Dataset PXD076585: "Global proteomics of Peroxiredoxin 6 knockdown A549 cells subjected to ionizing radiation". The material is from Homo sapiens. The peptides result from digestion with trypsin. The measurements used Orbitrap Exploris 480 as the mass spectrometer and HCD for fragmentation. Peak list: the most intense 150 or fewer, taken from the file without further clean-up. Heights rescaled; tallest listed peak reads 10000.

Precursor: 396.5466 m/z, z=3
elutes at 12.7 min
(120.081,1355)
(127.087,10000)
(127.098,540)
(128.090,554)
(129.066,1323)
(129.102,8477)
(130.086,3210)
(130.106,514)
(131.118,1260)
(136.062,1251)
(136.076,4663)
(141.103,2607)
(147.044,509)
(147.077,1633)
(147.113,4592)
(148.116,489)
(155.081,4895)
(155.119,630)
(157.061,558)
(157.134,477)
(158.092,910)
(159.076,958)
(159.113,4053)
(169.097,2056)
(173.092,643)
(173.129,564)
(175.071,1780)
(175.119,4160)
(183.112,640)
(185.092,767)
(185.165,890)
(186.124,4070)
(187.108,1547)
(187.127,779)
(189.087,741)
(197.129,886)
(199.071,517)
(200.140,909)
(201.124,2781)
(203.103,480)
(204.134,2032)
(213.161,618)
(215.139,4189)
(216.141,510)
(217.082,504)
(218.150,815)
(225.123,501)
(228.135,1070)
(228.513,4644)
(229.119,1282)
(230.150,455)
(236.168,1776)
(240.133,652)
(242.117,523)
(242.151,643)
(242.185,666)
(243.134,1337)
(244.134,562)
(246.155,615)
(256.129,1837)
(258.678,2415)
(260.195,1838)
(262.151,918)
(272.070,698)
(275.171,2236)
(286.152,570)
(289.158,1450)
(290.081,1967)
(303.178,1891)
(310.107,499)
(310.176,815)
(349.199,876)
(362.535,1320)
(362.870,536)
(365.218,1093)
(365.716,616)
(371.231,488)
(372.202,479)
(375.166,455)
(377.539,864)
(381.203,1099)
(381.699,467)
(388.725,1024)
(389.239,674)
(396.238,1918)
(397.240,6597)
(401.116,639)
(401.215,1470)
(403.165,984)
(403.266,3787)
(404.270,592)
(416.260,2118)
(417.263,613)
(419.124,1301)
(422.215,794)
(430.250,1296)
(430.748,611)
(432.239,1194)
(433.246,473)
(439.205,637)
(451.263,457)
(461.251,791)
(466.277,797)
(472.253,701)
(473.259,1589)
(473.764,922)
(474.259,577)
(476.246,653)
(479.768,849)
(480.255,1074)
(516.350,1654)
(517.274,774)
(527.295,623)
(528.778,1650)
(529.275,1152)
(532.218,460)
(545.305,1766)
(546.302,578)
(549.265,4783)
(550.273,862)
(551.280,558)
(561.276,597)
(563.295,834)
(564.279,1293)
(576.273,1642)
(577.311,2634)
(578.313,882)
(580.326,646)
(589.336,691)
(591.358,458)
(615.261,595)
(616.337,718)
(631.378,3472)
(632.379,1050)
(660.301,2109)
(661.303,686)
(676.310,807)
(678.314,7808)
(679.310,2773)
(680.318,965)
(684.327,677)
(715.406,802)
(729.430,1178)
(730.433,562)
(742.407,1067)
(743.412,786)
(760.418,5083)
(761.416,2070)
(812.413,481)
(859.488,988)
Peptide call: GPSSVEDIK[Carbamidomethyl]AK [likely]
Observed mass: 1186.618 Da
Matched peaks: 147.11 = y1; 218.15 = y2; 403.27 = y3; 516.35 = y4; 258.68 = y4²⁺; 631.38 = y5; 760.42 = y6; 859.49 = y7; 430.25 = y7²⁺; 517.27 = y9²⁺; 377.54 = y10³⁺; 155.08 = b2; 242.12 = b3; 129.10 = y1-H2O; 130.09 = y1-NH3; 200.14 = y2-H2O; 201.12 = y2-NH3; 742.41 = y6-H2O; 372.20 = y6-NH3²⁺; 127.09 = a2; 615.26 = int(PSSVED); 128.09 = a2+i; 130.11 = y1-H2O+i; 148.12 = y1+i; 404.27 = y3+i; 430.75 = y7²⁺+i; 632.38 = y5+i; 743.41 = y6-H2O+i; 761.42 = y6+i